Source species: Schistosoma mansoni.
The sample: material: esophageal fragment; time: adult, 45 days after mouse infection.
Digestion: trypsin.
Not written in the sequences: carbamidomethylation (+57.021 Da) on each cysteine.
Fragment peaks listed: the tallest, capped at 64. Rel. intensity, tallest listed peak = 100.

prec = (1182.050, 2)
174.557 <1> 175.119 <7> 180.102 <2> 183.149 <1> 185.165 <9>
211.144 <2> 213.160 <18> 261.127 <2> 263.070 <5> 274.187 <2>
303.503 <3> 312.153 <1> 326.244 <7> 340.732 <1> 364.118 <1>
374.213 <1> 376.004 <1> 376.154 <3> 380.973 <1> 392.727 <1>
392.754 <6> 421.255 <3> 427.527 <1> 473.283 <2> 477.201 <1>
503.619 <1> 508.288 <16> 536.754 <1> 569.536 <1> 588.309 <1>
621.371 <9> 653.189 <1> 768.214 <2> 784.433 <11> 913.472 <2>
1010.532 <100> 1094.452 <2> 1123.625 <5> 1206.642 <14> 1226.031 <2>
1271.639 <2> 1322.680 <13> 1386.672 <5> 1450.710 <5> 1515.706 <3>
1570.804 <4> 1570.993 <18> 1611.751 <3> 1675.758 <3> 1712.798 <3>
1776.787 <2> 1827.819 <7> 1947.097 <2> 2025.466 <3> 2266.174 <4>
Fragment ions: y1 175.119; y2 274.187; y3 421.255; y4 508.288; y5 621.371; y6 784.433; y7 913.472; y8 1010.532; y9 1123.625; b2 213.160; b3 326.244; b4 473.283; b5 588.309; a2 185.165; int(IP-CO) 183.149; int(IP) 211.144; int(IM[Oxidation]) 261.127; int(M[Oxidation]D) 263.070; int(M[Oxidation]DT) 364.118; int(LIM[Oxidation]) 374.213; int(IM[Oxidation]D) 376.154; int(IM[Oxidation]DT) 477.201
Putative IDs:
  VLIM[Oxidation]DTCEDM[Oxidation]IPEYLSFVR, 99%
Modifications: oxidation on M4 and oxidation on M10
Chemical formula: C103H163N23O34S3
Calculated mass: 2362.0895 Da
Share of listed intensity explained: 64%
Precursor neutral mass: 2362.085 Da